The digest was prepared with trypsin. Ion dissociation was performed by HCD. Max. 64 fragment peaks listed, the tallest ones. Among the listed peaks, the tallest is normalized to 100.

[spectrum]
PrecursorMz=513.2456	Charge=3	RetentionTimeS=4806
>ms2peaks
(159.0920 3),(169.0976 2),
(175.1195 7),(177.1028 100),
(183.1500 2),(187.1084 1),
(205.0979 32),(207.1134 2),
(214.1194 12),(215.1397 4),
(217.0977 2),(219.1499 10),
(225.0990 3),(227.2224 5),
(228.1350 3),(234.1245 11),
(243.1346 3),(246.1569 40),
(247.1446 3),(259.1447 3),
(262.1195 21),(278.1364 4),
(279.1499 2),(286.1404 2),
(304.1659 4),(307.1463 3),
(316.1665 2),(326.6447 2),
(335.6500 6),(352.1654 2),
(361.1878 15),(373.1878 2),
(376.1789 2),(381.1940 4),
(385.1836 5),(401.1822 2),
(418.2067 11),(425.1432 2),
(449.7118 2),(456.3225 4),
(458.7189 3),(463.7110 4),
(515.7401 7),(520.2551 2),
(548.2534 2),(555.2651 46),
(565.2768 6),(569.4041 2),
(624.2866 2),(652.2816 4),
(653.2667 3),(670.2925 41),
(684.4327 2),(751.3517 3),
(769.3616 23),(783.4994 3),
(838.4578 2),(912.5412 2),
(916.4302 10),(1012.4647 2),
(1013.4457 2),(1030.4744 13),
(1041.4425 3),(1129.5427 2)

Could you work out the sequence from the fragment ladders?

Given a precursor m/z of 513.2456 and a charge of 3+, the neutral mass equals 1536.715 Da.

Reading the y ions from the C-terminus, with water plus a proton (19.018) as the start:
y1 175.1195: +156.1017 = R
y2 246.1569: +71.0374 = A
y3 361.1878: +115.0309 = D
y4 418.2067: +57.0189 = G
y5 555.2651: +137.0584 = H
y6 670.2925: +115.0274 = a mass that would fit D
y8 916.4302: +246.1377 = maybe F + V; order not shown
y9 1030.4744: +114.0442 = N
y10 1129.5427: +99.0683 = V
What remains between the final y ion and the whole peptide (MH+)? 408.18 = unidentified residues

The b ions, taken from the N-terminus, build up from a proton (1.007):
b2 205.0979: +204.0906 = maybe F + G; order not shown
b3 262.1195: +57.0216 = G

From b 262.1195, y 1129.5427 and the neutral mass: 147.07 = F

Result: <204.0906>GFVN<246.1377><115.0274>HGDAR, incomplete where a mass is shown.

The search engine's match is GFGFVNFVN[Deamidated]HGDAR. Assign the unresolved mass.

The gap of 204.0906 is GF, calculated 204.090.
The gap of 246.1377 is FV, calculated 246.137.
The gap of 115.0274 is N[Deamidated], calculated 115.027.
Total: 1536.711 Da calculated, 1536.715 Da from the precursor.

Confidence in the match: 99%
Annotated peaks: y1 at 175.1195, a2 at 177.1028, b2 at 205.0979, internal-VN at 214.1194, internal-FV-CO at 219.1499, a3 at 234.1245, y2 at 246.1569, internal-FV at 247.1446, b3 at 262.1195, y5++ at 278.1364, internal-GFV at 304.1659, y6-H2O++ at 326.6447, y6++ at 335.6500, internal-FGF at 352.1654, y3 at 361.1878, y7-H2O++ at 376.1789, y7++ at 385.1836, y4-NH3 at 401.1822, y4 at 418.2067, internal-N[Deamidated]HGD at 425.1432, y8-H2O++ at 449.7118, y8++ at 458.7189, y9++ at 515.7401, y5 at 555.2651, y10++ at 565.2768, y6-H2O at 652.2816, y6-NH3 at 653.2667, y6 at 670.2925, b7-H2O at 751.3517, precursor++ at 769.3616, y8 at 916.4302, y9-H2O at 1012.4647, y9-NH3 at 1013.4457, y9 at 1030.4744, y10 at 1129.5427